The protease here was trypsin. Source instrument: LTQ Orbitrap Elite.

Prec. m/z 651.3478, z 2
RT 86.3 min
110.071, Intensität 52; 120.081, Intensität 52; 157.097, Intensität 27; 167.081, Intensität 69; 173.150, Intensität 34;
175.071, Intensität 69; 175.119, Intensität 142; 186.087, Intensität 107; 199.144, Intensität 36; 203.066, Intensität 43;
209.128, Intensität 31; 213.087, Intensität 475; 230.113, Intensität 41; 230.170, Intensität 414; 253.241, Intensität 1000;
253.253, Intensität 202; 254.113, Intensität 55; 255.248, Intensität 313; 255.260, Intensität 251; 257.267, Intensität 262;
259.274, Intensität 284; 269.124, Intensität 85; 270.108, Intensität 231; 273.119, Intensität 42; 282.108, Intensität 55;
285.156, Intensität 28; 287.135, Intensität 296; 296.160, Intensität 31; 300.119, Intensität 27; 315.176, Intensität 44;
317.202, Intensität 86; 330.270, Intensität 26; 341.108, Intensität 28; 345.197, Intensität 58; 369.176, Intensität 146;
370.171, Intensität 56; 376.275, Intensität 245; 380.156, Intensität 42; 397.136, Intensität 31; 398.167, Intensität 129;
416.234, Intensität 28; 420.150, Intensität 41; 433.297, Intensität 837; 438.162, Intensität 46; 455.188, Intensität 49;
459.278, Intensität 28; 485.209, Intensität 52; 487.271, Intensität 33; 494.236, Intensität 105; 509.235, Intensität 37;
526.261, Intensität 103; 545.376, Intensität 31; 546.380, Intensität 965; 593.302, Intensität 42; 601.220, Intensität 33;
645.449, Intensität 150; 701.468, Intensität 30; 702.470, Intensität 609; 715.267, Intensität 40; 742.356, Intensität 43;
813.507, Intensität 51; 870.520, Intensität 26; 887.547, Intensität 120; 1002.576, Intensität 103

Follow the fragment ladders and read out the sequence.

The neutral mass is 1300.681 Da for the 2+ precursor at m/z 651.3478.

Reading the y ions from the C-terminus, with water plus a proton (19.018) as the start:
y1 376.275: +357.257 = K(+229.16)
y2 433.297: +57.022 = G
y3 546.380: +113.083 = L/I
y4 645.449: +99.069 = V
y5 702.470: +57.021 = G
y7 887.547: +185.077 = a gap (could be A + N, or G + Q, in either order)
y8 1002.576: +115.029 = D
From the last y ion to the intact peptide (MH+): 299.11 = an unread stretch

b ladder as read from the N-terminus, with a proton (1.007) as the base:
b2 203.066: +202.059 = a gap (could be A + M, or D + S, in either order)
b3 300.119: +97.053 = P

From these steps alone: {202.059}PD{185.077}GVLGK(tmt). I and L are not distinguished.

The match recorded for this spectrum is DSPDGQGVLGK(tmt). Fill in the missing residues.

202.059: DS, 202.059 by calculation
185.077: GQ, 185.080 by calculation
Calculated mass 1300.683 Da; observed 1300.681 Da.

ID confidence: 0.99
Interpreted peaks: a2 175.071, b2 203.066, tag ion 230.170, internal PDG 270.108, b3-H2O 282.108, internal QGV 285.156, b3 300.119, y1 376.275, b4-H2O 397.136, internal PDGQ 398.167, y2 433.297, internal PDGQG 455.188, y3 546.380, y4 645.449, y5 702.470, y6-NH3 813.507, y7-NH3 870.520, y7 887.547, y8 1002.576